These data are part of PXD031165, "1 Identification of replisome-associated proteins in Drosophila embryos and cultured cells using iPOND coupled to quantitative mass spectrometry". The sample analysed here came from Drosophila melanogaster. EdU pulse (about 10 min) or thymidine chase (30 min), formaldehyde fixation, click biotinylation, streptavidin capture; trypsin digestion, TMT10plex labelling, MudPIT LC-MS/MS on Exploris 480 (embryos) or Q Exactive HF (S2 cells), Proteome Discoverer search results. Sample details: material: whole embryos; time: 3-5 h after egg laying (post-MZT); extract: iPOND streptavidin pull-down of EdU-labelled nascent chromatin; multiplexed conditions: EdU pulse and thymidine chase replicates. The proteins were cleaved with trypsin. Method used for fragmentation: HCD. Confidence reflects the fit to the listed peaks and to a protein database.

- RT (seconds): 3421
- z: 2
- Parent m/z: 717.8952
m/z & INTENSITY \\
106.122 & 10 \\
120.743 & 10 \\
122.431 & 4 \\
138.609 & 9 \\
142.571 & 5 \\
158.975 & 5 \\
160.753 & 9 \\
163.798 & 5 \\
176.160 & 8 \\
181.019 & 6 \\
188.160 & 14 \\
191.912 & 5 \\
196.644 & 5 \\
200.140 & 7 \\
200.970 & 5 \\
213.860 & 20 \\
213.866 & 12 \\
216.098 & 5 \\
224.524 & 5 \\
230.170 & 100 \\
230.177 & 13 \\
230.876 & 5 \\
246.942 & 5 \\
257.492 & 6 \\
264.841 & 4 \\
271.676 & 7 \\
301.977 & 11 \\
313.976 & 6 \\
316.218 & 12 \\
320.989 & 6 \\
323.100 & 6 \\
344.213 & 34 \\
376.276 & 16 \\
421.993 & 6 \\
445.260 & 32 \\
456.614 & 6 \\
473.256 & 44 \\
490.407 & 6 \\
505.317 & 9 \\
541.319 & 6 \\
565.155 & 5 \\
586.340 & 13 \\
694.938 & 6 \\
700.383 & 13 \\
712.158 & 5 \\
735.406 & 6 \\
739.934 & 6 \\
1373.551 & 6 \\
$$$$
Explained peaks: 376.276: y1 +K[+229.1629], 505.317: y2 +E, 735.406: y4 +TE, 344.213: b1 +[+229.1629]-N, 473.256: b2 +E, 586.340: b3 +I, 700.383: b4 +N, 316.218: a1, 445.260: a2, 230.170: whole tag
Interpretation: [+229.1629]-NEINTEEK[+229.1629], 99%
Modifications: a TMT 6/10/11-plex tag on the N-terminus and a TMT 6/10/11-plex tag on K8
Elemental formula: C55[13C]8H105N13[15N]2O22
Theoretical neutral mass: 1433.7768 Da
Precursor error: -0.6 ppm
Matched intensity: 51%
Bonds covered: 6 of 7
Measured neutral mass: 1433.776 Da